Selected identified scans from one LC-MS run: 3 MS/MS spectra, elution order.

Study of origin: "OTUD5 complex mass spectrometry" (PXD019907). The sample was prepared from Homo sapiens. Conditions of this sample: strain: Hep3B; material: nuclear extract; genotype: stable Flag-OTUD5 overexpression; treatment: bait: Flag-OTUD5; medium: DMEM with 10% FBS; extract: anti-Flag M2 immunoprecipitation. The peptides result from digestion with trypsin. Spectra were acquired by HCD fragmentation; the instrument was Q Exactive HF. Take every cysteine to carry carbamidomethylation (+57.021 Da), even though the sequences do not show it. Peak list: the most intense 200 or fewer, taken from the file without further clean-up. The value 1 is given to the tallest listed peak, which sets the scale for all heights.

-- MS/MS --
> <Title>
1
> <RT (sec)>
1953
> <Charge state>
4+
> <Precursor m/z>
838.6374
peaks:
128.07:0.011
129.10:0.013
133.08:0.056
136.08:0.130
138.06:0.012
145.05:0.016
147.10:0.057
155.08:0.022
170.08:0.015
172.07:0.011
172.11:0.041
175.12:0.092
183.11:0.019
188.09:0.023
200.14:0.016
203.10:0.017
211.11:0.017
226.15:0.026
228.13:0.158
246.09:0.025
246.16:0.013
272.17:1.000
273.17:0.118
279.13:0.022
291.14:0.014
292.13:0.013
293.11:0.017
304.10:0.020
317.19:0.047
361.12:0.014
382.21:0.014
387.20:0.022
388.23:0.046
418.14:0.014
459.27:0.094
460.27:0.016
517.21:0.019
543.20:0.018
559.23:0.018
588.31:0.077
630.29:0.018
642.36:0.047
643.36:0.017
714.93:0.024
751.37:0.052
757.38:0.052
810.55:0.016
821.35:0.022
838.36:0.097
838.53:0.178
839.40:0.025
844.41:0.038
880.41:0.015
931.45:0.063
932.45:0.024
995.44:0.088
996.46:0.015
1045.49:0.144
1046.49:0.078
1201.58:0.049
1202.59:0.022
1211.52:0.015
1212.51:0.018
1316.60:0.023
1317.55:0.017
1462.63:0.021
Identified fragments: y1 (175.12); y2 (246.16); y3 (317.19); y4 (388.23); y5 (459.27); y6 (588.31); y7 (751.37); y8 (880.41); y9 (995.44); y11 (1211.52); a2 (172.11); internal-GGG (172.07); internal-VGA (228.13); internal-AGY (292.13); internal-PGVGA (382.21); immonium Y (136.08); y5 M+1 (460.27)
Suggested sequence: QAPGVGAVGGGSPEREEVGAGYNSEDEYEAAAAR at M+1, probability 90%
Explained intensity: 26%
Cleavages seen: 10 of 33
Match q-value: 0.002
Protein match: OTU domain-containing protein 5 (OTUD5, Q96G74)
Measured neutral mass: 3350.520 Da (M+1 peak)

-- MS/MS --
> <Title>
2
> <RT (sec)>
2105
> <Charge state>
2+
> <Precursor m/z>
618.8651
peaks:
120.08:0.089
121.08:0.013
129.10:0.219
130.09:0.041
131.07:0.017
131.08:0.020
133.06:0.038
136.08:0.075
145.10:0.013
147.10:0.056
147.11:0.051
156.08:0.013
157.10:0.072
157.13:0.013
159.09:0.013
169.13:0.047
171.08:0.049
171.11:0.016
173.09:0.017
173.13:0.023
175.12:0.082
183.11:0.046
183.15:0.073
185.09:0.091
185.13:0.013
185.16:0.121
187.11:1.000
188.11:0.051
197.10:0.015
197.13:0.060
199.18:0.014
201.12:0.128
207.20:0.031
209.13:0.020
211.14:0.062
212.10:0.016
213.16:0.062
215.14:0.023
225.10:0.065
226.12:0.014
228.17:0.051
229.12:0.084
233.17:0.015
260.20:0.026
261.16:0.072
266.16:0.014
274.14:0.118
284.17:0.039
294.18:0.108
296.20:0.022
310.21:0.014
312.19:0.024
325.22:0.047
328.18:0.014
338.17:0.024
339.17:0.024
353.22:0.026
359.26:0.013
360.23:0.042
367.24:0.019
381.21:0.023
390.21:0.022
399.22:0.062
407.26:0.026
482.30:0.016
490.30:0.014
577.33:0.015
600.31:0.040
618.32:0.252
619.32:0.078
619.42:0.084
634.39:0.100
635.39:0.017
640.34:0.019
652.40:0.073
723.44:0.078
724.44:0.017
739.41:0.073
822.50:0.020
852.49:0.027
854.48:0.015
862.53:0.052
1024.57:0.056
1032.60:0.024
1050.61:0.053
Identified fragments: y2 (187.11); y3 (274.14); b2 (229.12); b3 (328.18); b6 (652.40); b8 (862.53); b9²⁺ (482.30); b10 (1050.61); b6-H2O (634.39); b10-H2O (1032.60); a2 (201.12); internal-PVP (294.18); internal-VPI (310.21); internal-PIT (312.19); internal-VKP (325.22); internal-PITS (399.22); internal-PVPI (407.26); y2 M+1 (188.11); b6-H2O M+1 (635.39)
Suggested sequence: EVVKPVPITSPA, probability 99%
Mass error: +2.5 ppm
Explained intensity: 41%
Cleavages seen: 6 of 11
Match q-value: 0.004
Protein match: PDZ and LIM domain protein 5 (PDLIM5, Q96HC4)
Measured neutral mass: 1235.716 Da

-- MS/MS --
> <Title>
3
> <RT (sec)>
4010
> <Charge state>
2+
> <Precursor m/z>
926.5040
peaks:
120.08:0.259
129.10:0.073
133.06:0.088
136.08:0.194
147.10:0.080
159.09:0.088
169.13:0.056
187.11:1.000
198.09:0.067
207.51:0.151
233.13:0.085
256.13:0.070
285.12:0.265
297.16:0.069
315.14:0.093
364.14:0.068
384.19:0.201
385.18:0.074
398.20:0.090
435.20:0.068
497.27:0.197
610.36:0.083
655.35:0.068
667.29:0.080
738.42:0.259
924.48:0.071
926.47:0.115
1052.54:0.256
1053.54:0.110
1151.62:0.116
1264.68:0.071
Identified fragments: y2 (187.11); b3 (256.13); b4 (384.19); b5 (497.27); b6 (610.36); b7 (738.42); b8 (924.48); b9 (1052.54); b10 (1151.62); internal-PAQ (297.16); internal-QW (315.14); immonium W (159.09); b9 M+1 (1053.54)
Suggested sequence: SPAQILQWQVLSNTVPA, probability 99%
Mass error: +2.4 ppm
Explained intensity: 57%
Cleavages seen: 9 of 16
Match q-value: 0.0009
Protein match: Kappa-casein (CSN3, P02668)
Measured neutral mass: 1850.993 Da